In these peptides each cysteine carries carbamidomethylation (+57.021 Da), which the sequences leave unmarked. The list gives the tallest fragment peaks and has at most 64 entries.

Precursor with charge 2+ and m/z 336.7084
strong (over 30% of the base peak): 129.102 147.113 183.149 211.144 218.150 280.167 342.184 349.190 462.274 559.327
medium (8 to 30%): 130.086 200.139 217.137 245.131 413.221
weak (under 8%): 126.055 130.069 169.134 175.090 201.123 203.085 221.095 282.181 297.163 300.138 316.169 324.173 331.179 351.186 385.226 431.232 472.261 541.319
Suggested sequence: IPIMAK (firm, 99%)
Modifications: none
Elemental formula: C31H57N7O7S
Theoretical neutral mass: 671.4040 Da
Bond coverage: 5 of 5
Precursor neutral mass: 671.402 Da
Order not fixed by the main ion series: none
Fragment matches: 147.11 -> y1+, 218.15 -> y2+, 349.19 -> y3+, 462.27 -> y4+, 559.33 -> y5+, 280.17 -> y5++, 211.14 -> b2+, 129.10 -> y1-H2O+, 130.09 -> y1-NH3+, 200.14 -> y2-H2O+, 201.12 -> y2-NH3+, 331.18 -> y3-H2O+, 183.15 -> a2+, 175.09 -> internal MA-CO, 203.09 -> internal MA, 217.14 -> internal IM-CO, 245.13 -> internal IM, 316.17 -> internal IMA, 342.18 -> internal PIM, 413.22 -> internal PIMA

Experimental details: Organism of origin: Homo sapiens. Digestion protease: trypsin. The spectra were recorded with HCD fragmentation.